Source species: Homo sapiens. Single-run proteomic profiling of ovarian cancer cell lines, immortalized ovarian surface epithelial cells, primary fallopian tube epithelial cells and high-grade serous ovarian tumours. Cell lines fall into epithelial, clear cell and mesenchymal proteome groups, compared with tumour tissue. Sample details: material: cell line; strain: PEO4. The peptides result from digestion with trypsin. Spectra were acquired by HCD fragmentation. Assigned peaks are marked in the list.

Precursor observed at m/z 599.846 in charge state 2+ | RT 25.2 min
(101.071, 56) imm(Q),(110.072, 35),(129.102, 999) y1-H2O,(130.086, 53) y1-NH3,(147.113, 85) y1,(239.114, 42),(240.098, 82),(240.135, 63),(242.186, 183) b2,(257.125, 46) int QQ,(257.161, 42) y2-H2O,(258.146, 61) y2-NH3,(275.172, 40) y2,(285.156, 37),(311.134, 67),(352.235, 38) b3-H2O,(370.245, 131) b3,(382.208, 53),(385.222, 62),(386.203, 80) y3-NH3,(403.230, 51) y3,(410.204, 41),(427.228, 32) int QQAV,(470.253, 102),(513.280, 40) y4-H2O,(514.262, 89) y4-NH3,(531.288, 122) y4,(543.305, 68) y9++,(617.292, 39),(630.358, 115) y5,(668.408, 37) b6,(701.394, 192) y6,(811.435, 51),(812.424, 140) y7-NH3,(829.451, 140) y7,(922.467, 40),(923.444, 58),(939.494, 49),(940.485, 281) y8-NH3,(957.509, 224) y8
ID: LKQQAVQQQK (99%)
Modified residues: none
Species: Homo sapiens
Order not shown by the fragments: none